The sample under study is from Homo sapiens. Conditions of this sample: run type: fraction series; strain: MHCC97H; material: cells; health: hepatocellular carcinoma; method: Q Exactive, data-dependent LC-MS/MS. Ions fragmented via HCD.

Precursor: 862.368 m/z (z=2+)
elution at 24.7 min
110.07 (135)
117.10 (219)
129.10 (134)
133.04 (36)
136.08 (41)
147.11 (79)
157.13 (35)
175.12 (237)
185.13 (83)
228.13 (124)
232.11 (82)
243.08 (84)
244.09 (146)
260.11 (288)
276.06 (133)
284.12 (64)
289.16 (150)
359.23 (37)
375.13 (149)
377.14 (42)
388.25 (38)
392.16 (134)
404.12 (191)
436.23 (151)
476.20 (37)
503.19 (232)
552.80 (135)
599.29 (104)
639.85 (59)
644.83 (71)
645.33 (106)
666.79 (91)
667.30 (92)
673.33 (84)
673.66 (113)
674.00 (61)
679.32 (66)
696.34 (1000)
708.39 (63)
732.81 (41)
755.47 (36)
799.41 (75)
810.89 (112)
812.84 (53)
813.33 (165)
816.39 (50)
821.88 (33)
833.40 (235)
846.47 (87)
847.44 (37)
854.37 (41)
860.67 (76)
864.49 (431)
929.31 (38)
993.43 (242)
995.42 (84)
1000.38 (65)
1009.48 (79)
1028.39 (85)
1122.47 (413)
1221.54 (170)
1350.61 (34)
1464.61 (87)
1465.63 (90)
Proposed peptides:
#1 VC(cam)N(deam)QVEC(cam)HPYFNR 95%
PTMs: carbamidomethylation on C2, deamidation on N3 and carbamidomethylation on C7; Intensity explained: 58%; Bond coverage: 11 of 12; Protein: Aldo-keto reductase family 1 member C3 (AKR1C3, P42330); Precursor neutral mass: 1722.721 Da
Fragment annotation:
110.07 (135) (H immonium)
117.10 (219) (?)
129.10 (134) (?)
133.04 (36) (C(cam) immonium)
136.08 (41) (Y immonium)
147.11 (79) (?)
157.13 (35) (?)
175.12 (237) (y1+)
185.13 (83) (?)
228.13 (124) (int(QV))
232.11 (82) (a2+)
243.08 (84) (?)
244.09 (146) (int(N(deam)Q))
260.11 (288) (b2+)
276.06 (133) (int(C(cam)N(deam)))
284.12 (64) (?)
289.16 (150) (y2+)
359.23 (37) (?)
375.13 (149) (b3+)
377.14 (42) (?)
388.25 (38) (?)
392.16 (134) (?)
404.12 (191) (int(C(cam)N(deam)Q))
436.23 (151) (y3+)
476.20 (37) (?)
503.19 (232) (b4+)
552.80 (135) (?)
599.29 (104) (y4+)
639.85 (59) (?)
644.83 (71) (?)
645.33 (106) (?)
666.79 (91) (y10-NH3++)
667.30 (92) (y10-NH3++ isotope)
673.33 (84) (?)
673.66 (113) (?)
674.00 (61) (?)
679.32 (66) (y5-NH3+)
696.34 (1000) (y5+)
708.39 (63) (?)
732.81 (41) (y11++)
755.47 (36) (?)
799.41 (75) (?)
810.89 (112) (?)
812.84 (53) (?)
813.33 (165) (?)
816.39 (50) (?)
821.88 (33) (?)
833.40 (235) (y6+)
846.47 (87) (?)
847.44 (37) (?)
854.37 (41) (?)
860.67 (76) (?)
864.49 (431) (?)
929.31 (38) (?)
993.43 (242) (y7+)
995.42 (84) (?)
1000.38 (65) (?)
1009.48 (79) (?)
1028.39 (85) (b8+)
1122.47 (413) (y8+)
1221.54 (170) (y9+)
1350.61 (34) (?)
1464.61 (87) (?)
1465.63 (90) (?)